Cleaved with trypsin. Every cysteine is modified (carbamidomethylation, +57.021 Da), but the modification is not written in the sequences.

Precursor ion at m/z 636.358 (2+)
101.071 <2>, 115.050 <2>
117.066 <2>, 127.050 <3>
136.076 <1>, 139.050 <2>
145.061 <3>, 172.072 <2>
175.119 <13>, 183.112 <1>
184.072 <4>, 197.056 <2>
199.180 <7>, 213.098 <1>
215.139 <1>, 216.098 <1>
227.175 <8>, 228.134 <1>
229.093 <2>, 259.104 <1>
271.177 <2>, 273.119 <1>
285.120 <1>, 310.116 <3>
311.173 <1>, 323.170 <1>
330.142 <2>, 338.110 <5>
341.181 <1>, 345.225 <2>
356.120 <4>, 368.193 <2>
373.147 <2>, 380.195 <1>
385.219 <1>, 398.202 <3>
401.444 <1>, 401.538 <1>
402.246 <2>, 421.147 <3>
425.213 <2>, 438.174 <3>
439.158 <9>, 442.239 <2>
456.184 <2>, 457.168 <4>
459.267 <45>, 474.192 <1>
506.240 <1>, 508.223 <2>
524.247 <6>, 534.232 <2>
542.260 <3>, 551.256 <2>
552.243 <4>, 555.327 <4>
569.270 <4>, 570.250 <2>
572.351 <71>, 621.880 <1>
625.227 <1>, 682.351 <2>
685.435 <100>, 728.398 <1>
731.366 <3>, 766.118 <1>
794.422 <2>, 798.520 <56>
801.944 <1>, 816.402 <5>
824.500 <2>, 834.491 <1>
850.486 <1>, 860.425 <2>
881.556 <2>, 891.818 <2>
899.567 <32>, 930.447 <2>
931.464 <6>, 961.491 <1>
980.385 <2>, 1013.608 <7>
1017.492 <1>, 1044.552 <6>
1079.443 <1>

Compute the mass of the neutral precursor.
That works out to 1270.701 Da: (m/z − 1.00728) × 2.

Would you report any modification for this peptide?
No modifications to list.

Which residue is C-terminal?
R = arginine.

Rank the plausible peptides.
GSGGNTLIIGNLR - near certain

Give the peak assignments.
115.050 internal GG; 117.066 a2; 127.050 b2-H2O; 145.061 b2; 172.072 internal GN; 175.119 y1; 184.072 b3-H2O; 199.180 internal LI-CO; 215.139 internal TL; 216.098 internal NT; 227.175 internal LI; 228.134 internal NL; 229.093 internal GGN; 259.104 b4; 271.177 y2-NH3; 273.119 internal GNT; 330.142 internal GGNT; 356.120 b5-NH3; 373.147 b5; 385.219 y3-NH3; 402.246 y3; 442.239 y4-NH3; 456.184 b6-H2O; 457.168 b6-NH3; 459.267 y4; 474.192 b6; 555.327 y5-NH3; 569.270 b7-H2O; 570.250 b7-NH3; 572.351 y5; 682.351 b8-H2O; 685.435 y6; 798.520 y7; 881.556 y8-H2O; 899.567 y8; 1013.608 y9

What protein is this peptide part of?
Basement membrane-specific heparan sulfate proteoglycan core protein (A0A5K4F322), residues 3699 to 3711 (other genes whose proteins hold it: 1).